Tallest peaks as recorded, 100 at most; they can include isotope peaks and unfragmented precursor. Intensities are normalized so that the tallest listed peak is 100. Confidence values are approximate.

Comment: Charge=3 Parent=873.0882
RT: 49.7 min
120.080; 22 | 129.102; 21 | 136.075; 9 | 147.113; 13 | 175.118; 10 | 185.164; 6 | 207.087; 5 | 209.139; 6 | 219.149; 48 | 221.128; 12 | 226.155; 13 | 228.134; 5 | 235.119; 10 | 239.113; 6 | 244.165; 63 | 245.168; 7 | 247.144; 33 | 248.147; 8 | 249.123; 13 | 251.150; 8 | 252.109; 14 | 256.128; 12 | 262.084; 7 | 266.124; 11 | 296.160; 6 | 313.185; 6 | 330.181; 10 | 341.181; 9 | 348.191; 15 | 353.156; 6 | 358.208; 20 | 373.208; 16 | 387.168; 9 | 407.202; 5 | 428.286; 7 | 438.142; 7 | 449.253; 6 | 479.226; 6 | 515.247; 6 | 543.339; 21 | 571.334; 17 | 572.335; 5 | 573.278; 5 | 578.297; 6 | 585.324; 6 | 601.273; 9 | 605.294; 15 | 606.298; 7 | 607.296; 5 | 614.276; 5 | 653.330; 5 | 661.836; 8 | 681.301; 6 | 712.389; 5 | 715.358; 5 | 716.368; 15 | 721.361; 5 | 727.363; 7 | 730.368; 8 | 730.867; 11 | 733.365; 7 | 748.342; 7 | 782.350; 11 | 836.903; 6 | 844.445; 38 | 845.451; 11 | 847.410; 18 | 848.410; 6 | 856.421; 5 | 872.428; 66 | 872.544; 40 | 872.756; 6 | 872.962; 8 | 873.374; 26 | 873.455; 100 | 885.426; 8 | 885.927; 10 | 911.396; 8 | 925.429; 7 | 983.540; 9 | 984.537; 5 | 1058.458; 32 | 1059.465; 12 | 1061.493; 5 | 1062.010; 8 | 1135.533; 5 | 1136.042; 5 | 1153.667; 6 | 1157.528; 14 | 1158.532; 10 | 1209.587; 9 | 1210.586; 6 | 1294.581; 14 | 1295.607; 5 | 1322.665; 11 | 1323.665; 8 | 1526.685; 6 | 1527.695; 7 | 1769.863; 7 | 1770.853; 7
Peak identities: 147.113 (y1), 244.165 (y2), 358.208 (y3), 681.301 (y5), 782.350 (y6), 911.396 (y7), 1058.458 (y8), 1157.528 (y9), 1294.581 (y10), 836.903 (y13^2), 1769.863 (y14), 885.426 (y14^2), 1061.493 (y17^2), 247.144 (b2), 348.191 (b3), 733.365 (b6), 847.410 (b7), 1209.587 (b10), 605.294 (b10^2), 1322.665 (b11), 661.836 (b11^2), 730.368 (b12^2), 129.102 (y1-18), 226.155 (y2-18), 341.181 (y3-17), 330.181 (b3-18), 578.297 (b5-18), 715.358 (b6-18), 653.330 (b11-17^2), 721.361 (b12-18^2), 219.149 (a2), 872.756 (p^3), 221.128 (internal FT-28), 235.119 (internal PH), 239.113 (internal TH), 249.123 (internal FT), 251.150 (internal LH), 252.109 (internal HN), 262.084 (internal TC[Carbamidomethyl]), 266.124 (internal HQ), 353.156 (internal THN), 438.142 (internal C[Carbamidomethyl]YN), 712.389 (internal PHQLHV), 120.080 (Imm-F), 136.075 (Imm-Y), 245.168 (y2 13C), 248.147 (b2 13C), 730.867 (b12^2 13C), 848.410 (b7 13C), 885.927 (y14^2 13C), 1059.465 (y8 13C), 1158.532 (y9 13C), 1210.586 (b10 13C), 1323.665 (b11 13C), 1770.853 (y14 13C)
Putative peptide: VFTFTHNPHQLHVFETC[Carbamidomethyl]YNPK picked at isotope +1
How sure: fairly high, 90%
PTMs: carbamidomethylation on C17; Molecular formula: C121H170N32O32S; Explained intensity: 54%; Protein match: WD repeat domain phosphoinositide-interacting protein 3 (WDR45B, Q5MNZ6); Position in protein: 122-142; Organism: Homo sapiens; Precursor neutral mass: 2616.243 Da (M+1 peak)

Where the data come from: The sample analysed here came from Homo sapiens. Digestion of the proteins employed trypsin. Fragmentation was done with HCD.